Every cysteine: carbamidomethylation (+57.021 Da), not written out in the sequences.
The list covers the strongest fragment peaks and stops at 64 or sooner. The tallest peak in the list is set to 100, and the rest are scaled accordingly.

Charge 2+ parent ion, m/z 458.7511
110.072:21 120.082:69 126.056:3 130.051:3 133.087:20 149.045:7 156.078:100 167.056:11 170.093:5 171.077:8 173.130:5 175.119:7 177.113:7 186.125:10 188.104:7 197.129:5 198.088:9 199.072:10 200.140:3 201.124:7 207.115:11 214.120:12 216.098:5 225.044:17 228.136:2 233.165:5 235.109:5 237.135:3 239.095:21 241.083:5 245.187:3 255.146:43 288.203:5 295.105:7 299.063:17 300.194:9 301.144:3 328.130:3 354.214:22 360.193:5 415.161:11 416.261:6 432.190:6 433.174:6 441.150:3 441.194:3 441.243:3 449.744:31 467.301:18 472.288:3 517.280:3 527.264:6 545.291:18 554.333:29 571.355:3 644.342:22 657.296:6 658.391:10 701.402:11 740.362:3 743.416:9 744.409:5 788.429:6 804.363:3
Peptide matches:
  QSFSLVVH: 99%
Molecular formula: C42H65N11O12 | Calculated mass: 915.4814 Da | Mass error: +6.8 ppm | Share of listed intensity explained: 62% | Bonds covered: 7 of 7 | Neutral mass: 915.488 Da | Residues the ladder does not order: none
Ions assigned: 110.072 is Imm-H, 120.082 is Imm-F, 156.078 is y_1, 173.130 is internal-SL-CO, 188.104 is a_2, 198.088 is b_2-H2O, 199.072 is b_2-NH3, 201.124 is internal-SL, 207.115 is internal-SF-CO, 216.098 is b_2, 235.109 is internal-SF, 237.135 is y_2-H2O, 255.146 is y_2, 300.194 is internal-SLV, 354.214 is y_3, 432.190 is b_4-H2O, 433.174 is b_4-NH3, 449.744 is p-H2O++, 467.301 is y_4, 554.333 is y_5, 644.342 is b_6-H2O, 701.402 is y_6, 743.416 is b_7-H2O, 788.429 is y_7

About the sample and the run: The sample comes from Homo sapiens. Fragment ions were generated by HCD.